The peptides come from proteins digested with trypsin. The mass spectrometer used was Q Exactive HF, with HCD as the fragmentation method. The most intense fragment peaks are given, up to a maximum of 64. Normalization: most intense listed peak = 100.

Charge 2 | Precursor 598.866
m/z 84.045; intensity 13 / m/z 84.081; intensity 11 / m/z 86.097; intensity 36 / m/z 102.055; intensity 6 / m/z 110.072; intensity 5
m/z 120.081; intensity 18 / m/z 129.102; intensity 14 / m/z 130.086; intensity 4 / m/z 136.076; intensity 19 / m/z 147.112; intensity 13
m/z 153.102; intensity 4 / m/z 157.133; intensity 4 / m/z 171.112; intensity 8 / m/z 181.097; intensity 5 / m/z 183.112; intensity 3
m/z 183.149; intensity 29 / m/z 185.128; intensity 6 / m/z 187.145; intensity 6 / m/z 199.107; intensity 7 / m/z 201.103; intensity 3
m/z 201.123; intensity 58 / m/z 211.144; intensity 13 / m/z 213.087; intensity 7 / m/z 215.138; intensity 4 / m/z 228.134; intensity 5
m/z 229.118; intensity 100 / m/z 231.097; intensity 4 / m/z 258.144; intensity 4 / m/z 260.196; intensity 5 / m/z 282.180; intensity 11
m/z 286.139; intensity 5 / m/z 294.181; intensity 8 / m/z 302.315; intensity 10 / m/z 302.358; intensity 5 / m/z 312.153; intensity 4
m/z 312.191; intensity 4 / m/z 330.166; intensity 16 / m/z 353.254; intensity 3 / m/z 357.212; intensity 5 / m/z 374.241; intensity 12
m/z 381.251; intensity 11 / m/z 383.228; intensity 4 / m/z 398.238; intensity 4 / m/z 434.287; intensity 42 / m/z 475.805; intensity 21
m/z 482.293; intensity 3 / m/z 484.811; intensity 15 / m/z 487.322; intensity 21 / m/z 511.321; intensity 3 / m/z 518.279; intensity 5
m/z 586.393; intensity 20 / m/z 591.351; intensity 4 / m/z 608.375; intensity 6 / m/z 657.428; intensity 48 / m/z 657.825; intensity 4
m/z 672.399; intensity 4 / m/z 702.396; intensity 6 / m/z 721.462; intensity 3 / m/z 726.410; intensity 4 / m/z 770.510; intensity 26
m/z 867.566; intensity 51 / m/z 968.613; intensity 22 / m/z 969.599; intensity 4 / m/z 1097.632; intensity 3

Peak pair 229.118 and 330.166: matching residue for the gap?
Delta = 101.048; match: threonine (T) (residue mass 101.048).

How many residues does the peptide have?
Its length is 11 residues.

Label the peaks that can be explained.
147.112 y1+ | 260.196 y2+ | 374.241 y3+ | 487.322 y4+ | 586.393 y5+ | 657.428 y6+ | 770.510 y7+ | 867.566 y8+ | 434.287 y8++ | 968.613 y9+ | 484.811 y9++ | 229.118 b2+ | 330.166 b3+ | 129.102 y1-H2O+ | 130.086 y1-NH3+ | 357.212 y3-NH3+ | 475.805 y9-H2O++ | 312.153 b3-H2O+ | 201.123 a2+ | 157.133 internal LA-CO | 171.112 internal AV | 181.097 internal TP-H2O | 183.149 internal PL-CO | 185.128 internal LA | 199.107 internal TP | 211.144 internal PL | 213.087 internal ET-H2O | 228.134 internal LN | 231.097 internal ET | 282.180 internal PLA | 294.181 internal TPL-H2O | 312.191 internal TPL | 381.251 internal PLAV | 383.228 internal TPLA | 398.238 internal AVLN | 608.375 internal PLAVLN | 84.045 immonium E-H2O | 84.081 immonium K-NH3 | 86.097 immonium L/I | 102.055 immonium E

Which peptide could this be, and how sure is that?
* VETPLAVLNLK 99%

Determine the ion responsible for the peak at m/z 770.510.
The ion y7+ gives the peak at m/z 770.510; it corresponds to the last 7 residues (LAVLNLK), charge 1+.

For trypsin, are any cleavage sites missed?
Missed cleavages: none.

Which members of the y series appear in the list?
y1, y2, y3, y4, y5, y6, y7, y8 and y9.